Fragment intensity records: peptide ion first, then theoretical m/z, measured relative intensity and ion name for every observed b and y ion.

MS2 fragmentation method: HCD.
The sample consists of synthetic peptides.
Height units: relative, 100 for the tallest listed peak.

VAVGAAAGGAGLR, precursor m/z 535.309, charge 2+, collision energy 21
970.543  2 "y12";
899.506  15 "y11";
895.500  1 "b12";
800.437  54 "y10";
743.416  14 "y9";
725.394  3 "b10";
672.379  45 "y8";
654.357  2 "b9";
601.342  48 "y7";
597.336  6 "b8";
540.314  26 "b7";
530.305  65 "y6";
485.775  11 "y12^2";
473.283  14 "y5";
469.277  25 "b6";
450.257  100 "y11^2";
416.262  4 "y4";
400.722  3 "y10^2";
398.240  23 "b5";
372.212  2 "y9^2";
345.224  7 "y3";
327.203  10 "b4";
288.203  2 "y2";
270.181  25 "b3";
175.119  3 "y1";
171.113  33 "b2"

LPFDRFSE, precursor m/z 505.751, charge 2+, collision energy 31
897.410  50 "y7";
800.357  87 "y6";
653.289  34 "y5";
538.262  9 "y4";
449.209  100 "y7^2";
235.092  3 "y2";
211.144  5 "b2";
148.060  6 "y1"

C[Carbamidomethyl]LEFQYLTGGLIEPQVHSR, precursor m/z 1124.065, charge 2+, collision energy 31
1569.838  17 "y14";
1406.775  32 "y13";
1293.691  68 "y12";
1192.643  59 "y11";
1169.530  5 "b10";
1135.622  22 "y10";
1078.600  10 "y9";
1055.487  4 "b8";
965.516  29 "y8";
954.439  13 "b7";
922.986  9 "y16^2";
852.432  44 "y7";
841.355  18 "b6";
723.390  100 "y6";
678.292  14 "b5";
550.233  18 "b4";
498.278  10 "y4";
403.165  56 "b3";
399.210  26 "y3";
274.122  30 "b2";
262.151  14 "y2";
175.119  3 "y1"

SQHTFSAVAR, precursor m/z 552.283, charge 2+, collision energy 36
888.469  44 "y8";
751.410  100 "y7";
650.362  66 "y6";
503.294  28 "y5";
454.204  5 "b4";
444.738  25 "y8^2";
416.262  7 "y4";
353.157  17 "b3";
345.224  4 "y3";
246.156  5 "y2";
216.098  12 "b2";
175.119  23 "y1"

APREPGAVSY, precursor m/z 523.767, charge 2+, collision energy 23
865.453  19 "b9";
778.421  100 "b8";
679.352  25 "b7";
608.315  3 "b6";
593.293  3 "y6";
488.248  2 "y9^2";
454.241  4 "b4";
433.230  45 "b9^2";
389.714  21 "b8^2";
368.182  6 "y3";
340.180  4 "b7^2";
269.113  87 "y2";
182.081  23 "y1"

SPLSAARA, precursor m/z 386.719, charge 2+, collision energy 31
685.399  6 "y7";
588.346  73 "y6";
475.262  100 "y5";
388.230  17 "y4";
343.203  12 "y7^2";
317.193  7 "y3";
298.176  3 "b3";
246.156  4 "y2";
185.092  17 "b2"

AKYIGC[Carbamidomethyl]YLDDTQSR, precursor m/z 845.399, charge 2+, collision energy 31
1490.658  25 "y12";
1327.595  40 "y11";
1214.511  100 "y10";
1199.540  3 "b10";
1157.489  19 "y9";
1084.513  3 "b9";
997.458  23 "y8";
969.486  3 "b8";
856.402  3 "b7";
834.395  22 "y7";
809.880  9 "y13^2";
745.833  4 "y12^2";
721.311  22 "y6";
693.339  5 "b6";
664.301  1 "y11^2";
606.284  26 "y5";
579.248  1 "y9^2";
533.308  4 "b5";
491.257  37 "y4";
476.287  19 "b4";
390.210  4 "y3";
363.203  49 "b3";
262.151  5 "y2";
200.139  52 "b2";
175.119  7 "y1"

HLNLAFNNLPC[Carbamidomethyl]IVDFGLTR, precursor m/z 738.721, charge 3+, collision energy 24
1294.636  2 "b11";
1177.603  100 "y10";
1080.551  8 "y9";
1037.553  42 "b9";
1020.522  5 "b18^2";
925.485  24 "y16^2";
924.469  55 "b8";
920.520  10 "y8";
810.426  12 "b7";
807.436  22 "y7";
753.898  1 "b13^2";
708.367  17 "y6";
704.364  2 "b12^2";
696.383  13 "b6";
647.822  2 "b11^2";
645.847  6 "y11^2";
593.341  12 "y5";
589.305  93 "y10^2";
567.806  1 "b10^2";
549.314  20 "b5";
540.779  1 "y9^2";
519.280  31 "b9^2";
478.277  4 "b4";
462.738  48 "b8^2";
446.272  7 "y4";
405.716  4 "b7^2";
389.251  2 "y3";
348.695  2 "b6^2";
276.167  3 "y2";
251.150  2 "b2";
175.119  2 "y1"